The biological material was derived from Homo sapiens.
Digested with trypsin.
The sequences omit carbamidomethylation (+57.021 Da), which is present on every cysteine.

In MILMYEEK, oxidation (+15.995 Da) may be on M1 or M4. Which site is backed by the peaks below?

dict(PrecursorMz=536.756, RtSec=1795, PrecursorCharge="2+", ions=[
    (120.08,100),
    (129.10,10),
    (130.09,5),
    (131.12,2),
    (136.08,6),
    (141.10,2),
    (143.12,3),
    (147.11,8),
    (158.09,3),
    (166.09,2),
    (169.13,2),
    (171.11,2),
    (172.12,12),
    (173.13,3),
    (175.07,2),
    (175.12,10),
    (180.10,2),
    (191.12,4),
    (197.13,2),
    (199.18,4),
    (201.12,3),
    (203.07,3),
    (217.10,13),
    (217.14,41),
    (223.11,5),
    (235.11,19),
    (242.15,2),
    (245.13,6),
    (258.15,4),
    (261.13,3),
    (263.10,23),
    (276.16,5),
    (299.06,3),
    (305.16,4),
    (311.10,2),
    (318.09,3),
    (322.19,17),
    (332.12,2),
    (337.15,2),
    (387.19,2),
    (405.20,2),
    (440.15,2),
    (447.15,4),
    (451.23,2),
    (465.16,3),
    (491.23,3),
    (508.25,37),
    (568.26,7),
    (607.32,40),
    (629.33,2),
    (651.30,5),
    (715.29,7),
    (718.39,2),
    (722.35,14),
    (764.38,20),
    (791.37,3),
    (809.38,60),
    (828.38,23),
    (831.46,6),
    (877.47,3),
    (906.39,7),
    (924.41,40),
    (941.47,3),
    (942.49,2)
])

It is M4, and not M1, that fits b(2) at 245.13, y(5) at 715.29 and y(6) at 828.38. MILM[Oxidation]YEEK, with M4 as the site.

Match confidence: confident, 99%
Identified fragments:
147.11 y(1)
276.16 y(2)
405.20 y(3)
568.26 y(4)
715.29 y(5)
828.38 y(6)
941.47 y(7)
245.13 b(2)
129.10 y(1)-H2O
130.09 y(1)-NH3
258.15 y(2)-H2O
387.19 y(3)-H2O
651.30 y(5)-CH4SO
764.38 y(6)-CH4SO
877.47 y(7)-CH4SO
217.14 a(2)
136.08 imm. Y
Probably co-isolated: FDSDVGEFR/2 at m/z 536.24, with y(1) 175.12, b(2) 263.10, y(2) 322.19, b(4) 465.16, y(4) 508.25, y(5) 607.32, y(6) 722.35, y(7) 809.38, y(8) 924.41